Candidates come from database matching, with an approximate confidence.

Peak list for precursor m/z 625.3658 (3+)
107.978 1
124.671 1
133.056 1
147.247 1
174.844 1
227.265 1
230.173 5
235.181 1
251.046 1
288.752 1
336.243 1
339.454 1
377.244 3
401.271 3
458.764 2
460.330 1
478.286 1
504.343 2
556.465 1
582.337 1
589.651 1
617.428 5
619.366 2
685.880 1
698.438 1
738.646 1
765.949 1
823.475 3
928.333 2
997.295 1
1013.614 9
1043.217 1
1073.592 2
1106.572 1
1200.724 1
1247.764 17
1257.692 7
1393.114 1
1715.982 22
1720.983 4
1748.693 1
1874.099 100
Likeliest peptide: (tmt)-DVK(tmt)PDEDLAGK(tmt)
Confidence: high
Chemical formula: C74[13C]12H143N16[15N]3O26 | Monoisotopic mass: 1873.0765 Da | Mass error: -0.5 ppm | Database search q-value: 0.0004 | From protein: SRC kinase signaling inhibitor 1 (Srcin1, Q9QWI6) | Residues: 441-451 | Taxon: Mus musculus | Residues the ladder does not order: D1-K3, P4-D5, E6-D7, A9-K11
Peaks accounted for: 230.173 -> intact tag, 401.271 -> b3^2+, 504.343 -> y3, 617.428 -> y4, 619.366 -> prec-H2O^3+, 1013.614 -> b5, 1073.592 -> y8, 1257.692 -> b7, 1874.099 -> prec

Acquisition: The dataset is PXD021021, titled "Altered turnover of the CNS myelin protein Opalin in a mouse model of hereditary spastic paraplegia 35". The sample was taken from Mus musculus. Conditions of this sample: material: brain myelin; mixed conditions: wild type and FA2H knockout at 6, 13 and 17 months. Digest: trypsin. MS/MS acquired on LTQ Orbitrap Velos. These are deconvoluted peaks, so an ion of higher charge, the precursor included, can appear at its 1+ m/z.